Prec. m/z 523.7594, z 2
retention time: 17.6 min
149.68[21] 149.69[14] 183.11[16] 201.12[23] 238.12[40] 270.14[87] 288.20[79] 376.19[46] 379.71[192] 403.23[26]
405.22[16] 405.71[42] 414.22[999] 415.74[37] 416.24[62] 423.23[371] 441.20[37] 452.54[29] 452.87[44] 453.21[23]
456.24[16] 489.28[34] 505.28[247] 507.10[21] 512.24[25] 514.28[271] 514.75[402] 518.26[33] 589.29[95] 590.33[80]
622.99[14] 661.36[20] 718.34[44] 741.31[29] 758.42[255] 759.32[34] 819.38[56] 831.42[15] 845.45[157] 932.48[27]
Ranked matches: {"QSIEADDIR": "good, 95%"}
Modified residues: none; Molecular formula: C42H71N13O18; Mass error: +0.2 ppm; Backbone bonds with an ion: 6 of 8; Protein: Putative formate dehydrogenase SAV2309 (SAV2309, Q931G2); Protein positions: 606-614; Protein's organism: Staphylococcus aureus; Neutral mass: 1045.504 Da; Specificity: one end was not made by the enzyme
Assignments:
y2 +IR: 288.20
y3 +D: 403.23
y4 +D: 518.26
y5 +A: 589.29
y6 +E: 718.34
y7 +I: 831.42
b7: 759.32
b4-NH3: 441.20
b5-NH3: 512.24
b7-H2O: 741.31
precursor-H2O^2: 514.75

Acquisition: Sample species: Staphylococcus aureus. Experimental condition: strain: USA300 JE2; material: cells; medium: tryptic soy agar with 100 mM MgCl2; time: 24 h growth; extract: streptavidin enrichment of probe-labelled proteins. Protease: trypsin. Which instrument and fragmentation? LTQ Orbitrap and CID.